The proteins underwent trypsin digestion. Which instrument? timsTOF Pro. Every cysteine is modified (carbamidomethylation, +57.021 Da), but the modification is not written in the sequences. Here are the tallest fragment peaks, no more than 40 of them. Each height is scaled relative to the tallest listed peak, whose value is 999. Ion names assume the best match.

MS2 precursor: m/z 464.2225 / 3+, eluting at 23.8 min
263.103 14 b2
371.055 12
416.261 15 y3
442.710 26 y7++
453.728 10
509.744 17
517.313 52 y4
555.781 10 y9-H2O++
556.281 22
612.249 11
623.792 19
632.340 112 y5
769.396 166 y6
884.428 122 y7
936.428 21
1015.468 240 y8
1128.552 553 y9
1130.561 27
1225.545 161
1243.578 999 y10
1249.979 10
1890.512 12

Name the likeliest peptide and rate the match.
FDLMDHDTLQR [confident, 99%]

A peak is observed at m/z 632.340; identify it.
For m/z 632.340, the assignment is y5: the last 5 residues (DTLQR), charge 1+.

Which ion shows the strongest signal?
It is y10 at m/z 1243.578: the last 10 residues (DLMDHDTLQR), charge 1+.

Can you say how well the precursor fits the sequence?
The error is +7.9 ppm, given a calculated m/z of 464.2188.